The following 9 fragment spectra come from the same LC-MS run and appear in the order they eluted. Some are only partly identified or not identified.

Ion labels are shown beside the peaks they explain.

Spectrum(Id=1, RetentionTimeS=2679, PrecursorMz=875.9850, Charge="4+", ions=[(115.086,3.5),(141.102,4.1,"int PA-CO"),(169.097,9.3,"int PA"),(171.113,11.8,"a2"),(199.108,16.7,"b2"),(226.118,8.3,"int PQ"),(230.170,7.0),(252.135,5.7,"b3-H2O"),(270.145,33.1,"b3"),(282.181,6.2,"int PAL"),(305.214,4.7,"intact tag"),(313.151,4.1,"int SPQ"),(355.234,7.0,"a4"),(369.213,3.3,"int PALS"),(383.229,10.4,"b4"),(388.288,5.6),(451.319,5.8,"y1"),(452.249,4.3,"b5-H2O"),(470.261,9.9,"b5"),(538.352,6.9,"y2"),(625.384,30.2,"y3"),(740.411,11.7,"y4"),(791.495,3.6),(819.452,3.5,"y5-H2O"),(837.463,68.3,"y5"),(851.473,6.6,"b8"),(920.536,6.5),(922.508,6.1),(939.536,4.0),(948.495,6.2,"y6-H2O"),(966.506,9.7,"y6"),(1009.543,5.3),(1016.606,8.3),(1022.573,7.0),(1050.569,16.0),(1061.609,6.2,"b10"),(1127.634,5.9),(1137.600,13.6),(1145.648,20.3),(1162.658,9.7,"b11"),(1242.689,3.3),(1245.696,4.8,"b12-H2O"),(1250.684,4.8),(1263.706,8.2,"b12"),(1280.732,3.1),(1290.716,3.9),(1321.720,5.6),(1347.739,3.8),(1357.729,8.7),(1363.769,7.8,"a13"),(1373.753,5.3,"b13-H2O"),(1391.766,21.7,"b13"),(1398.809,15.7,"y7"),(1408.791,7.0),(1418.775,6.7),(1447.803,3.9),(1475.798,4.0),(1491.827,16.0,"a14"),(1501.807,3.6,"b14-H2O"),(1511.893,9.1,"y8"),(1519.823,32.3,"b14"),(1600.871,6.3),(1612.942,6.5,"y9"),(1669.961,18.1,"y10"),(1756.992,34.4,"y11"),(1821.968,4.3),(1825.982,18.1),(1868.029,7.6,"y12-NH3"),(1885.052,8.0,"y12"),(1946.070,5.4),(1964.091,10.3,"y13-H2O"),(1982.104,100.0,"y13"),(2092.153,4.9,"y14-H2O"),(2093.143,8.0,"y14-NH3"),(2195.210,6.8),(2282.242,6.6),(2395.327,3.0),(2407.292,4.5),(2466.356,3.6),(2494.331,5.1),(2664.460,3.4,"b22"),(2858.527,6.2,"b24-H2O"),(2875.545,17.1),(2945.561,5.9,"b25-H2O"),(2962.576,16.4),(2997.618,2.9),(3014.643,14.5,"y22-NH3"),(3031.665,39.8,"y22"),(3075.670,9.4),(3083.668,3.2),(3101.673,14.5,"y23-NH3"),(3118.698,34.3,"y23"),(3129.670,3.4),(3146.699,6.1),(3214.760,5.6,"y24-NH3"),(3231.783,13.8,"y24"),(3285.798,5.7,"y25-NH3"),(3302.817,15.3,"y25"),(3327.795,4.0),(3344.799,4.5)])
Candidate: TPALSPQRPLTTQQPQSGTLK(+304.21)EPDSSK(+304.21)
Estimated confidence: firm
Also possible: -
Modifications: a TMTpro tag on K21 and a TMTpro tag on K27; Elemental formula: C139[13C]14H256N38[15N]4O50; Error: -0.6 ppm

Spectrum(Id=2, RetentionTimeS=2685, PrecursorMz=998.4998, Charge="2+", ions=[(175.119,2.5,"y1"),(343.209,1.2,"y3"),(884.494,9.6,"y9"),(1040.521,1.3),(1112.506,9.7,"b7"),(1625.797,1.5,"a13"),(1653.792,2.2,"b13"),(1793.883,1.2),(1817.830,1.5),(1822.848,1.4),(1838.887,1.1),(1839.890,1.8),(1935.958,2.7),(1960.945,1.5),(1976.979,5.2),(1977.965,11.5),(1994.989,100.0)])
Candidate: (+304.21)-AWGNNQDGVVASQPAR with a sodium ion in place of a proton (+21.982 Da) (unlocalised)
Estimated confidence: tentative
Also possible: -

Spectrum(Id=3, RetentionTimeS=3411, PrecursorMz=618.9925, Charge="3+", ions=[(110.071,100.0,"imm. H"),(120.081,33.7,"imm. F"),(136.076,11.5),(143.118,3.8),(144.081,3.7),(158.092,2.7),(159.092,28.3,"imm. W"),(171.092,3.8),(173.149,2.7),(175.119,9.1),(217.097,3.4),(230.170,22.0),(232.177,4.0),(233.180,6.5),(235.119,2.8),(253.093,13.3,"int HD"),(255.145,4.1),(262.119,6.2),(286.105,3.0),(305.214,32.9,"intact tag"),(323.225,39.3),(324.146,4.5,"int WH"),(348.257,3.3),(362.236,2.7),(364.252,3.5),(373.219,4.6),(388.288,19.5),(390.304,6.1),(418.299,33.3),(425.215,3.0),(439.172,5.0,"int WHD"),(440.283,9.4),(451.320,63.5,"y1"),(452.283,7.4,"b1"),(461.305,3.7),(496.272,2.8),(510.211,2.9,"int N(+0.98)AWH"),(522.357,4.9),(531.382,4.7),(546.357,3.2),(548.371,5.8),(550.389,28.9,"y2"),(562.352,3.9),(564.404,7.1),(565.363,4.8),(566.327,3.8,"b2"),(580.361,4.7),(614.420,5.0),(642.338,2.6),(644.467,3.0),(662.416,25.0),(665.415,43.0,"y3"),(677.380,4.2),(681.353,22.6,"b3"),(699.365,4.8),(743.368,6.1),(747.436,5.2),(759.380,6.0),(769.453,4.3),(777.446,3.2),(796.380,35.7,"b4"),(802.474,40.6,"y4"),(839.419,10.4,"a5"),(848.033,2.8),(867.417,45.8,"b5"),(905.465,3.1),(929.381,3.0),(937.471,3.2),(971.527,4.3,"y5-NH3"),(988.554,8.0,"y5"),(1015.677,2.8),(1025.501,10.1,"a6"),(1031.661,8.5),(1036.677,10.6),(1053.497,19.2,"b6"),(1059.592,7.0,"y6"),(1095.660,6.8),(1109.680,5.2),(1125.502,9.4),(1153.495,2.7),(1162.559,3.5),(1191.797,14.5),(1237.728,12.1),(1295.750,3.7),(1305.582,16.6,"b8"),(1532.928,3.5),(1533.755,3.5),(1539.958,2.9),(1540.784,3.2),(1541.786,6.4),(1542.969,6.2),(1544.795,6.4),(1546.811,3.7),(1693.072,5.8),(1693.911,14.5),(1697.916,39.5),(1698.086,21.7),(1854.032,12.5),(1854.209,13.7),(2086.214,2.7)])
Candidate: (+304.21)-FNDN(+0.98)AWHDVK(+304.21)
Estimated confidence: firm
Also possible: -
Modifications: a TMTpro tag on the N-terminus, deamidation on N4 and a TMTpro tag on K10; Elemental formula: C72[13C]14H125N17[15N]4O24; Error: -0.0 ppm

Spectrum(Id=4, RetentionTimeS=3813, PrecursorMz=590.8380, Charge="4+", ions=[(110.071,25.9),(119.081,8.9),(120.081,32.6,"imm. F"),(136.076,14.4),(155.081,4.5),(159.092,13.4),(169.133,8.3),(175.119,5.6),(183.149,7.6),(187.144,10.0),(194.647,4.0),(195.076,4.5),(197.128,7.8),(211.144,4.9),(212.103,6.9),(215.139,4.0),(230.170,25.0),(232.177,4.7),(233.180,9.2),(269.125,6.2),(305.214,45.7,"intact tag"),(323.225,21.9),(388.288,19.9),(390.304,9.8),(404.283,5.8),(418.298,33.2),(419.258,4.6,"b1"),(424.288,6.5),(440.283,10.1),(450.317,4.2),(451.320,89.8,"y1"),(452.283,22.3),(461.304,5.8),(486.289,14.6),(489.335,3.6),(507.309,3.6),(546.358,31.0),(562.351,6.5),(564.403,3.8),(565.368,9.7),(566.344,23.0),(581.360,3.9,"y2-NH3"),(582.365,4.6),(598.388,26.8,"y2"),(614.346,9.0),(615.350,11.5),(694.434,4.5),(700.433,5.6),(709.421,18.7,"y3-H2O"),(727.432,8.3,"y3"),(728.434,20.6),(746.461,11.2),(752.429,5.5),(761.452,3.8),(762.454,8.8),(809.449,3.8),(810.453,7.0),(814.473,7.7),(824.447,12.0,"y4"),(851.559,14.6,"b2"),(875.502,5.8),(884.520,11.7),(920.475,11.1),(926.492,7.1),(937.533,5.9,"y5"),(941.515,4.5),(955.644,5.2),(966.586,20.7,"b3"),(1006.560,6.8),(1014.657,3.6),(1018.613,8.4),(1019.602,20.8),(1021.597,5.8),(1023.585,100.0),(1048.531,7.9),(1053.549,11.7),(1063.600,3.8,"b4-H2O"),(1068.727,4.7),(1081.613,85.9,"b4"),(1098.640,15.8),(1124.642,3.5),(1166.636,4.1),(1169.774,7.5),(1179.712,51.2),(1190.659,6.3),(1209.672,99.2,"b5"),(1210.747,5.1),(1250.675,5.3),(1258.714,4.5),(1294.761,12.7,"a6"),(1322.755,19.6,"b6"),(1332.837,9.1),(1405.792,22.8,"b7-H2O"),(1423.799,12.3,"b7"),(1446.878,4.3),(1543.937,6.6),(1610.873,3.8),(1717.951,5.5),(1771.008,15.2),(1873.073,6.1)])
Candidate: (+304.21)-NK(+304.21)DDQITLD(-18.01)EFK(+304.21)
Estimated confidence: fair
Also possible: (+304.21)-NK(+304.21)DDQITLDE(-18.01)FK(+304.21) (speculative)
Localization is not certain.

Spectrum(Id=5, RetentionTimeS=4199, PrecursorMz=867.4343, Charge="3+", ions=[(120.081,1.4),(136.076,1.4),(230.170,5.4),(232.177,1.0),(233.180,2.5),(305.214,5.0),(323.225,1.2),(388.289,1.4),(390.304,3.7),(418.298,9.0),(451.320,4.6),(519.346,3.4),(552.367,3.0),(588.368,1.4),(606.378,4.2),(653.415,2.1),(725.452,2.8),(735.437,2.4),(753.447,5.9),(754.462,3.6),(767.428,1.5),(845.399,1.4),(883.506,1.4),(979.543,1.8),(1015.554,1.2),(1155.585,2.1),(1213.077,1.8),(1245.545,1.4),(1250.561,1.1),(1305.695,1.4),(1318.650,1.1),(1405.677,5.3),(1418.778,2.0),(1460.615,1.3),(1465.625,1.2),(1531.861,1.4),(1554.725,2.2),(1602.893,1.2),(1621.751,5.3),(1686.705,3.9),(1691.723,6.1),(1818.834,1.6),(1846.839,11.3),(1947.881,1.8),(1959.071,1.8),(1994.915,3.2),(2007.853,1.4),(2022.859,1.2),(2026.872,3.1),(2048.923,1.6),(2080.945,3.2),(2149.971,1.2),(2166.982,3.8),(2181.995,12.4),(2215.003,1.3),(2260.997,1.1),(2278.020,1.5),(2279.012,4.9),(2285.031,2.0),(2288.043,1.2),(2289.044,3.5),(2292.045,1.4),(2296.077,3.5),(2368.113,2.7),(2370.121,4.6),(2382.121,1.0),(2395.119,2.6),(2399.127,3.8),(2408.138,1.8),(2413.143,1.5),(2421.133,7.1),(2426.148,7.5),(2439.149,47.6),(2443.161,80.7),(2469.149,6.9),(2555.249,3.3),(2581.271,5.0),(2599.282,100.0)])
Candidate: no confident match

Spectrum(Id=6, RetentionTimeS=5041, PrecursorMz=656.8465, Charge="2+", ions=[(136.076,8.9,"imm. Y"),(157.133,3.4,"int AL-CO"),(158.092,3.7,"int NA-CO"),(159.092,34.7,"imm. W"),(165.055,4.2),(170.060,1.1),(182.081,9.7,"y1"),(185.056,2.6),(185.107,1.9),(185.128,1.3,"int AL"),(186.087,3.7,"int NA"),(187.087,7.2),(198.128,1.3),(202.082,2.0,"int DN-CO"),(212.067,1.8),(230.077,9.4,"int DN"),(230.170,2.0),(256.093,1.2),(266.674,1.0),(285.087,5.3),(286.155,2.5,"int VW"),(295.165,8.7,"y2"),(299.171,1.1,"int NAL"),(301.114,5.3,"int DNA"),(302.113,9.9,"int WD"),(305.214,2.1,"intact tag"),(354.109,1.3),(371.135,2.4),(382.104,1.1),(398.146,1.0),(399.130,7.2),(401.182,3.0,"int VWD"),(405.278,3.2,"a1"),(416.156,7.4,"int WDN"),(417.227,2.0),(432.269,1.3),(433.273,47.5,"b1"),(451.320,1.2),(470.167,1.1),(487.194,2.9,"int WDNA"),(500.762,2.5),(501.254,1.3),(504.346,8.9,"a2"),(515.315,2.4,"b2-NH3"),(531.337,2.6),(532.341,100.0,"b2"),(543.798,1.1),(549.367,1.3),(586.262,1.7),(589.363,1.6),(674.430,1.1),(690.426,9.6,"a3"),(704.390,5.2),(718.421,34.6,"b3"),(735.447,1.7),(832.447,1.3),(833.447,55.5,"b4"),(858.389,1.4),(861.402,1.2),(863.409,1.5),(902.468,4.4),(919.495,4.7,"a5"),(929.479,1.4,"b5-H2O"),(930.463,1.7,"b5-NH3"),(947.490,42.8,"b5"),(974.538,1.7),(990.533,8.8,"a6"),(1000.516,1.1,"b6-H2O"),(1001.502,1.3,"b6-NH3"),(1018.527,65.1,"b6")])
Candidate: (+304.21)-QVWDNALY
Estimated confidence: firm
Also possible: -
Modifications: a TMTpro tag on the N-terminus; Elemental formula: C55[13C]7H90N12[15N]2O17; Error: +0.0 ppm

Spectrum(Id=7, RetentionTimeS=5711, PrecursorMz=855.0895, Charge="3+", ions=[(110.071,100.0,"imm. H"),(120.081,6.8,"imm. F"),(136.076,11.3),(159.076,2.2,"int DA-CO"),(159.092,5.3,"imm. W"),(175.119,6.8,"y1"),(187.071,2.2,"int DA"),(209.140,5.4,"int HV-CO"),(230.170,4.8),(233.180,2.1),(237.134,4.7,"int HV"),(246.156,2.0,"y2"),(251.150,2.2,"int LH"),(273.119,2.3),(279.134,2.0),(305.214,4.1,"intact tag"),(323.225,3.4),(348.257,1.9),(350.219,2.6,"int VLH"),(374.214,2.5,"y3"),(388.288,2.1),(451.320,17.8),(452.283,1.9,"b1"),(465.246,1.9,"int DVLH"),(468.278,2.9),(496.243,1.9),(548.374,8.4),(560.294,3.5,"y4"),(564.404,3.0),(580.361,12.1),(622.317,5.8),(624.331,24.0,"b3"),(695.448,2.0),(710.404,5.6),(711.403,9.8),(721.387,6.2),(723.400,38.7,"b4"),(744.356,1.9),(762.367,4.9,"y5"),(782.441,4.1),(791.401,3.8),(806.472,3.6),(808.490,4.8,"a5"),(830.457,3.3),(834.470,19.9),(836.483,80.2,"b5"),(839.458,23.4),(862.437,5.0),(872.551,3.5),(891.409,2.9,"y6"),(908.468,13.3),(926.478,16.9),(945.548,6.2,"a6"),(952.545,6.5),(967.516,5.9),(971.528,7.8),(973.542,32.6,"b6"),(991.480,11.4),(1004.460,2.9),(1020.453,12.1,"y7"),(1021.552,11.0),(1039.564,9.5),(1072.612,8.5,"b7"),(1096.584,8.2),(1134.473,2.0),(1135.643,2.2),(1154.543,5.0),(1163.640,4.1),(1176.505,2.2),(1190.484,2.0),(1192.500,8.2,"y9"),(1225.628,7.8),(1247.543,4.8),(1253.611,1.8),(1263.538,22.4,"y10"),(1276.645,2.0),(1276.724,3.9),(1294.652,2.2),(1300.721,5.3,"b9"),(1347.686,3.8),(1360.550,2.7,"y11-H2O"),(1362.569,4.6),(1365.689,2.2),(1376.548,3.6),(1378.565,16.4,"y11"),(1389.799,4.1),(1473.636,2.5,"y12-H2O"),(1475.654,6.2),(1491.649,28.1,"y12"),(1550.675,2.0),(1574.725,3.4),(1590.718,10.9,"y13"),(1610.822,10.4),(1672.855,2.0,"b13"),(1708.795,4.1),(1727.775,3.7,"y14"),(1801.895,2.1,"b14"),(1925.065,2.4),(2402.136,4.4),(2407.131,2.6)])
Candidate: (+304.21)-FGDVLHVIDAGDEEW(+15.99)WQAR
Estimated confidence: good
Also possible: -
Modifications: a TMTpro tag on the N-terminus and oxidation on W15; Elemental formula: C110[13C]7H168N28[15N]2O35; Error: +0.1 ppm

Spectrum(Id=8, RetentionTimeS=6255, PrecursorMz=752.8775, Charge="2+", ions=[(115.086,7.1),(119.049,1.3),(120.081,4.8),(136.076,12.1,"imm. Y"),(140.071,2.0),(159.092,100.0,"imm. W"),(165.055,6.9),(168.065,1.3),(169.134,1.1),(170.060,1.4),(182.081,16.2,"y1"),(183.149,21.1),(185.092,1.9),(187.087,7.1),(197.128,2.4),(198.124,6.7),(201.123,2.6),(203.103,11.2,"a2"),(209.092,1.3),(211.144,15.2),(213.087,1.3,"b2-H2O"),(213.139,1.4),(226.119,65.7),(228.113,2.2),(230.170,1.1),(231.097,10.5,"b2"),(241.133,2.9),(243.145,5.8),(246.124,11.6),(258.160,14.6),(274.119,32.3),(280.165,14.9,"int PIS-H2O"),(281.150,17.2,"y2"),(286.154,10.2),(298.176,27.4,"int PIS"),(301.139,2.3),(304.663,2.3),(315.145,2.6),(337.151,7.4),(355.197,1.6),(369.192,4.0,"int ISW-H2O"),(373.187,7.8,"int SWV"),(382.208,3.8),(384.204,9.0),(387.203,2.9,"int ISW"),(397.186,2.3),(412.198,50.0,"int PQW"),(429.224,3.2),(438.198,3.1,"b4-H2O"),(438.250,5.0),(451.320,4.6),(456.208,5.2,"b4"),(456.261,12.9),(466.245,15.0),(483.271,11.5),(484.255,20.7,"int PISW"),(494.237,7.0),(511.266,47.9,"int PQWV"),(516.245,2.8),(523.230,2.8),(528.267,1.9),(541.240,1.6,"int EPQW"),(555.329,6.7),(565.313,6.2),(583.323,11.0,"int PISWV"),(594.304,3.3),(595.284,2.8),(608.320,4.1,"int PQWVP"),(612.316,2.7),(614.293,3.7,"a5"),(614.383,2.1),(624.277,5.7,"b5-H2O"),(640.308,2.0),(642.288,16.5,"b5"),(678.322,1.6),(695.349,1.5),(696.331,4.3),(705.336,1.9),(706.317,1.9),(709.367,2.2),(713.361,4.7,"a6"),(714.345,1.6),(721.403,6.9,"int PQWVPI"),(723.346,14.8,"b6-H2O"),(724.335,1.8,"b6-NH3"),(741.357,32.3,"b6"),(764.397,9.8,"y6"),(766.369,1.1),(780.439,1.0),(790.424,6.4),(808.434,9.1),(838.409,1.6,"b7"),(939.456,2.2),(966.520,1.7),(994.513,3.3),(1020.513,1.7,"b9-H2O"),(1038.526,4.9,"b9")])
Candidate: TEPQWVPISWVY
Estimated confidence: firm
Also possible: -
Modifications: none; Elemental formula: C74H101N15O19; Error: +0.4 ppm

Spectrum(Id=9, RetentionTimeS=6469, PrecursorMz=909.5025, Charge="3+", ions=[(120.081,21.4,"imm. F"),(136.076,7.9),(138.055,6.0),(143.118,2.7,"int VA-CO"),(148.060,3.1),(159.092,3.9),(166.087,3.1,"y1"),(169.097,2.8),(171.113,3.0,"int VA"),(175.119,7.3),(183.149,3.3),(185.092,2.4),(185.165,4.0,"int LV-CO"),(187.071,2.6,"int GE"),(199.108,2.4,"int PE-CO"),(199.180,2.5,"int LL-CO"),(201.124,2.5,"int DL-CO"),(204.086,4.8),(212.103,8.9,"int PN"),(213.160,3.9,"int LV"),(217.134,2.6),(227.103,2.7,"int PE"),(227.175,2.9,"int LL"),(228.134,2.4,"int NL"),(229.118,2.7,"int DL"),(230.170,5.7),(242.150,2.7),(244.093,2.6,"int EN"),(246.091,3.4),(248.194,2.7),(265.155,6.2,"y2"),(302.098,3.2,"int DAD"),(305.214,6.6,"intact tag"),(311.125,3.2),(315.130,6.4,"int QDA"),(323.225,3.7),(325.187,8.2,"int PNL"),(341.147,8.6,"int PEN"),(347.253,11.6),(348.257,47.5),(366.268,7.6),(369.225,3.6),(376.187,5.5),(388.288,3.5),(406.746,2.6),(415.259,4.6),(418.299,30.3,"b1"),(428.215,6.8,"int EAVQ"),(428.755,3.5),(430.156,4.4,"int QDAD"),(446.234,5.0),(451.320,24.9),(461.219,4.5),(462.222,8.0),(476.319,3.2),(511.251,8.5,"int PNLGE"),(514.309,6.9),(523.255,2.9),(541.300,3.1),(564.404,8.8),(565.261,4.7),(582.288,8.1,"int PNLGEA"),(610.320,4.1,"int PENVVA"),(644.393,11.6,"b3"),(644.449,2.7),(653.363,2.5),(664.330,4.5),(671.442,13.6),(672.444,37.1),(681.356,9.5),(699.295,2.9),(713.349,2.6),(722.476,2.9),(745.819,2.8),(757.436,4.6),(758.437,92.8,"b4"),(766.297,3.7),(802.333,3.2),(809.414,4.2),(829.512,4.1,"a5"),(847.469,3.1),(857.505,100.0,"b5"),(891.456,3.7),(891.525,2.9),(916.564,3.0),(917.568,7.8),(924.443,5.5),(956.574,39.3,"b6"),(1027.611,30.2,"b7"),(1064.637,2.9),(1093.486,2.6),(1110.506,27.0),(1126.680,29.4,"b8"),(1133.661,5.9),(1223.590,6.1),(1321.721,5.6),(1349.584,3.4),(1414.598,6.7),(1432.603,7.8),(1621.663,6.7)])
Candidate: (+304.21)-LPENVVAVPNLGEAVQDADLLVF
Estimated confidence: good
Also possible: -
Modifications: a TMTpro tag on the N-terminus; Elemental formula: C118[13C]7H201N27[15N]2O38; Error: -0.2 ppm

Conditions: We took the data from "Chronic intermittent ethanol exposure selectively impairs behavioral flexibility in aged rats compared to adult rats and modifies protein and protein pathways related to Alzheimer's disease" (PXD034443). organism=Rattus norvegicus. Sample details: material: hippocampus; time: young adult (8 weeks old at start); tmt mix: ethanol gavage and water gavage rats; fraction: 23. Digestion of the proteins employed trypsin. Source instrument: Q Exactive HF.